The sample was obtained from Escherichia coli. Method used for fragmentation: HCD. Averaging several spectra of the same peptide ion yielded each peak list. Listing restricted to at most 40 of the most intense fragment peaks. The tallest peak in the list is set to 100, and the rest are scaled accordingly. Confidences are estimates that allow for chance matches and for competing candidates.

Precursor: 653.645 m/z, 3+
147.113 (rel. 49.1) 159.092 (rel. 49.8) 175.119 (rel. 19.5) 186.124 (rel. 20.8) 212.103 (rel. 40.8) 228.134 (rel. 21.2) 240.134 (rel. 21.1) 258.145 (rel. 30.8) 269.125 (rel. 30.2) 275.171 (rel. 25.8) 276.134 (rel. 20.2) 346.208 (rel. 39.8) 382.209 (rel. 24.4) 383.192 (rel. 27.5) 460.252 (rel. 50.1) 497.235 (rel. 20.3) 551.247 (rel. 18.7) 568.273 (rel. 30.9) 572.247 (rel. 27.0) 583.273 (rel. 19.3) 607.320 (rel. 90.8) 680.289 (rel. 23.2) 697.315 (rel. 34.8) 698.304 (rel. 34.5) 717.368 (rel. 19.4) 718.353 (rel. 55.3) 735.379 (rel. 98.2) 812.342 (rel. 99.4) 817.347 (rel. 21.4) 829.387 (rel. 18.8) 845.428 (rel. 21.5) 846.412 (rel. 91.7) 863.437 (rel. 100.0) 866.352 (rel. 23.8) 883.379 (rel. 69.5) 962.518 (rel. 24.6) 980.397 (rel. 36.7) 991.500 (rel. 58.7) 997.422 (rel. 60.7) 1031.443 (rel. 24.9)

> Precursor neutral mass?
It is 1957.913 Da, since (m/z − 1.00728) × 3 gives that value.

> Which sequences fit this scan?
1. NPGIDAEDANVQQFNAQK (0.85)
2. PNGIDAEDANVQQFNAQK (0.10)
These differ by one swap of neighbours.

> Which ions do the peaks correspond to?
863.437 is y7, 812.342 is b8, 735.379 is y6, 846.412 is y7-NH3, 607.320 is y5, 883.379 is b9, 997.422 is b10, 718.353 is y6-NH3, 460.252 is y4, 147.113 is y1, 212.103 is b2, 346.208 is y3, 980.397 is b10-NH3, 697.315 is b7, 568.273 is b6, 258.145 is y2-NH3, 269.125 is b3, 383.192 is int. PGID, 275.171 is y2, 382.209 is b4, 866.352 is b9-NH3, 680.289 is b7-NH3, 228.134 is int. VQ, 497.235 is b5, 276.134 is int. QF, 583.273 is y16+++, 551.247 is b6-NH3